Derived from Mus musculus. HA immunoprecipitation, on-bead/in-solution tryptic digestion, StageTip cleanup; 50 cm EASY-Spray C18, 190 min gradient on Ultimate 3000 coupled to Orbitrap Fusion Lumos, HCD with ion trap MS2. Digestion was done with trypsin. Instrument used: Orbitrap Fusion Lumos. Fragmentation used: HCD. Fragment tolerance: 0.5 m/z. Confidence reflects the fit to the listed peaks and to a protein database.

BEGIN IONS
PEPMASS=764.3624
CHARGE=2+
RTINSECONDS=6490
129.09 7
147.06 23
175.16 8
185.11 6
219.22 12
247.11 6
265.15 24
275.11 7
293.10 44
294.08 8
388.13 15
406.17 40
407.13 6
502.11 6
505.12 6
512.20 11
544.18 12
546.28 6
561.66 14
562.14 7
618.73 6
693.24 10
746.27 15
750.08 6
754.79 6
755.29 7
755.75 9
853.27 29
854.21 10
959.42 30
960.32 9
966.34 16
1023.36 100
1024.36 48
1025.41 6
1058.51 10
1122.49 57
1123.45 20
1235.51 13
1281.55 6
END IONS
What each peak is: 175.16 y1, 546.28 y4, 693.24 y5, 853.27 y6, 966.34 y7, 1023.36 y8, 512.20 y8^2, 1122.49 y9, 561.66 y9^2, 1235.51 y10, 618.73 y10^2, 293.10 b2, 406.17 b3, 505.12 b4, 562.14 b5, 275.11 b2-H2O, 388.13 b3-H2O, 544.18 b5-H2O, 265.15 a2, 755.29 p-H2O^2, 407.13 b3 M+1, 854.21 y6 M+1, 1024.36 y8 M+1, 1123.45 y9 M+1
Candidate sequences: {"EYIVGLC[Carbamidomethyl]M[Oxidation]EIER": 0.99}
Mods: carbamidomethylation on C7 and oxidation on M8 | Calculated mass: 1526.7109 Da | Precursor mass error: -0.4 ppm | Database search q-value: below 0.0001 | Species: Mus musculus | Residues the ladder does not order: E1-Y2, E9-E11